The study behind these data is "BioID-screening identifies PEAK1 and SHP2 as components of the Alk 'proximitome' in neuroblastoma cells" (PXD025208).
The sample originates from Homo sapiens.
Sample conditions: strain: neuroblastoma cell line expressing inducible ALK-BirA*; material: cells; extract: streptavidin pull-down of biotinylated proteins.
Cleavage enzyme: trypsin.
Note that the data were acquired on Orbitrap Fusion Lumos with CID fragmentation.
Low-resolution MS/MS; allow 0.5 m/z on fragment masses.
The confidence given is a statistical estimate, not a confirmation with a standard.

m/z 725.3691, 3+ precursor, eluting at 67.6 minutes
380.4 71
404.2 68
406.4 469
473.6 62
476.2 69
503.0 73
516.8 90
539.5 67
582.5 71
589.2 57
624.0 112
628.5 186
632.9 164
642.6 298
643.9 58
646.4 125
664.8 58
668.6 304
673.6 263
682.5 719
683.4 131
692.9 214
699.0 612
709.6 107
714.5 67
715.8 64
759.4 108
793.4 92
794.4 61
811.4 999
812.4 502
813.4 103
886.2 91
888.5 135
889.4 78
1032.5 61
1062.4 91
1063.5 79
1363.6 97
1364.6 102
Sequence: (tmtpro)-GNLGLEGSC(mmts)T(-h2o)VPPNVATGR
Confidence: very likely
Alternative assignments: (tmtpro)-GNLGLEGS(-h2o)C(mmts)TVPPNVATGR - long shot
Mods: a TMTpro tag on the N-terminus, methylthio (MMTS) blocking on C9 and dehydration on T10 | Error: -4.1 ppm | Explained intensity: 64% | Bond coverage: 10 of 18 | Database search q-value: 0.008 | From protein: ALK tyrosine kinase receptor (ALK, Q9UM73) | Organism: Homo sapiens
Marked peaks (top candidate): y4 404.2, y7 +PNV 714.5, y8 +P 811.4, y8(2+) 406.4, b2 +(tmtpro)-GN 476.2, b3 +L 589.2, b4 +G 646.4, b5 +L 759.4, b5(2+) 380.4, b6 +E 888.5, b8 +GS 1032.5, b8(2+) 516.8, b10(2+) +C(mmts)T(-h2o) 632.9, b11 +V 1363.6, b11(2+) 682.5, b15(2+) 886.2, b9-H2O(2+) 582.5, b10-H2O(2+) 624.0, b11-H2O(2+) 673.6, y16(2+) or y8-H2O 793.4, y8+i 812.4, b6+i 889.4, b11+i 1364.6